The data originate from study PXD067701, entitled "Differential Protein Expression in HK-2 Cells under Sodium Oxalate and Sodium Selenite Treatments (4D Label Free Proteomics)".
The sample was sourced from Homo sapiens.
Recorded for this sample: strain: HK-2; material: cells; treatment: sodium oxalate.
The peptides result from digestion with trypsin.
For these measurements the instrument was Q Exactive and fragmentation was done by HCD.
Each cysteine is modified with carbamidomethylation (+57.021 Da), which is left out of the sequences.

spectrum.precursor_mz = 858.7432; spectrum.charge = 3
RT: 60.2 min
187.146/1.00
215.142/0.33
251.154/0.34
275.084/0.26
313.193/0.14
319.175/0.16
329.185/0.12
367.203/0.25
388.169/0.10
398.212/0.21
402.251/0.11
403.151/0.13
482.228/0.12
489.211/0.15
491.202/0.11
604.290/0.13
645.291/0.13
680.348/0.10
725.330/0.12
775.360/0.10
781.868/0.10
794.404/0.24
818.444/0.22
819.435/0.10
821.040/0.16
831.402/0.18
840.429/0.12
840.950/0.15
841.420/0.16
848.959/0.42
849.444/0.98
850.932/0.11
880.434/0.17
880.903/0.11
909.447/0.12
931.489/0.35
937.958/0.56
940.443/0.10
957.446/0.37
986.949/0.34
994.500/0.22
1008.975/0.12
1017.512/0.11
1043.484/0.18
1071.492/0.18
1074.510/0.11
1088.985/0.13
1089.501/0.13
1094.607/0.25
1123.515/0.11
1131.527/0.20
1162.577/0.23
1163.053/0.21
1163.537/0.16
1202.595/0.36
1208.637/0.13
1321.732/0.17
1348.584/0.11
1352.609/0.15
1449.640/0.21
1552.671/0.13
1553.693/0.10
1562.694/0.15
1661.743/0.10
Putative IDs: {"IHFCHDLVSLCNFHNYDNLR": 0.55, "something else": 0.45}
Marked peaks:
187.146/1.00 unassigned
215.142/0.33 unassigned
251.154/0.34 b2
275.084/0.26 unassigned
313.193/0.14 unassigned
319.175/0.16 unassigned
329.185/0.12 unassigned
367.203/0.25 unassigned
388.169/0.10 unassigned
398.212/0.21 b3
402.251/0.11 y3
403.151/0.13 unassigned
482.228/0.12 unassigned
489.211/0.15 unassigned
491.202/0.11 unassigned
604.290/0.13 unassigned
645.291/0.13 unassigned
680.348/0.10 y5
725.330/0.12 unassigned
775.360/0.10 unassigned
781.868/0.10 unassigned
794.404/0.24 unassigned
818.444/0.22 unassigned
819.435/0.10 unassigned
821.040/0.16 y19+++
831.402/0.18 unassigned
840.429/0.12 unassigned
840.950/0.15 unassigned
841.420/0.16 unassigned
848.959/0.42 unassigned
849.444/0.98 unassigned
850.932/0.11 unassigned
880.434/0.17 unassigned
880.903/0.11 unassigned
909.447/0.12 unassigned
931.489/0.35 unassigned
937.958/0.56 unassigned
940.443/0.10 y15++
957.446/0.37 unassigned
986.949/0.34 unassigned
994.500/0.22 unassigned
1008.975/0.12 y16++
1017.512/0.11 unassigned
1043.484/0.18 unassigned
1071.492/0.18 unassigned
1074.510/0.11 unassigned
1088.985/0.13 y17++
1089.501/0.13 unassigned
1094.607/0.25 unassigned
1123.515/0.11 unassigned
1131.527/0.20 unassigned
1162.577/0.23 unassigned
1163.053/0.21 unassigned
1163.537/0.16 unassigned
1202.595/0.36 unassigned
1208.637/0.13 unassigned
1321.732/0.17 unassigned
1348.584/0.11 unassigned
1352.609/0.15 unassigned
1449.640/0.21 unassigned
1552.671/0.13 y12
1553.693/0.10 unassigned
1562.694/0.15 unassigned
1661.743/0.10 unassigned